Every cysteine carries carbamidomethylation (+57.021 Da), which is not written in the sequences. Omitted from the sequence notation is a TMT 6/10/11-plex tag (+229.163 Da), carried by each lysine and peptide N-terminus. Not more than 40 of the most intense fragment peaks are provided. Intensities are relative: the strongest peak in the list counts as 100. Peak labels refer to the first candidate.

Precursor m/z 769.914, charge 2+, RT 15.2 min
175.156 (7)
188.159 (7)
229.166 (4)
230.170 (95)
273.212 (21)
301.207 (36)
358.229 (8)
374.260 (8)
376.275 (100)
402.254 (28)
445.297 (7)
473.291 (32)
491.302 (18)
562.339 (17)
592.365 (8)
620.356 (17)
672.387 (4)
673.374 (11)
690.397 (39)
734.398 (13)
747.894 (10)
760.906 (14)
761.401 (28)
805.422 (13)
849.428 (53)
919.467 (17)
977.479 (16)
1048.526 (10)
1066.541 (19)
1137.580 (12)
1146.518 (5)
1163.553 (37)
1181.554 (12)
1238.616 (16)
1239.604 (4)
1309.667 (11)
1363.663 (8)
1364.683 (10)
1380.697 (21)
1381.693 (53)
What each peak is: 376.275 y1; 230.170 cleaved tag; 849.428 b6; 690.397 y4; 1163.553 b9; 301.207 b1; 473.291 b3; 761.401 p-NH3(2+); 402.254 b2; 273.212 a1; 1066.541 y7; 491.302 y2; 562.339 y3; 620.356 b4; 919.467 y6; 1238.616 y9; 977.479 b7; 760.906 p-H2O(2+); 805.422 y5; 734.398 b5; 1137.580 y8; 673.374 y4-NH3; 1048.526 b8; 374.260 a2; 592.365 a4; 445.297 a3; 1146.518 b9-NH3; 672.387 y4-H2O
Possible sequences:
* ATAFNDQADK, 99%
Modified residues: only the fixed ones | Elemental formula: C61[13C]8H109N15[15N]2O22 | Theoretical neutral mass: 1537.8142 Da | Taxon: Gallus gallus | Neutral mass: 1537.813 Da | Residues the ladder does not order: none

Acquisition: The sample originates from Gallus gallus. Sample details: strain: specific-pathogen-free chicken; material: bursa of Fabricius; fraction: 5. Proteins were digested with trypsin. The peptide ions were fragmented by HCD; the mass spectrometer was Q Exactive Plus.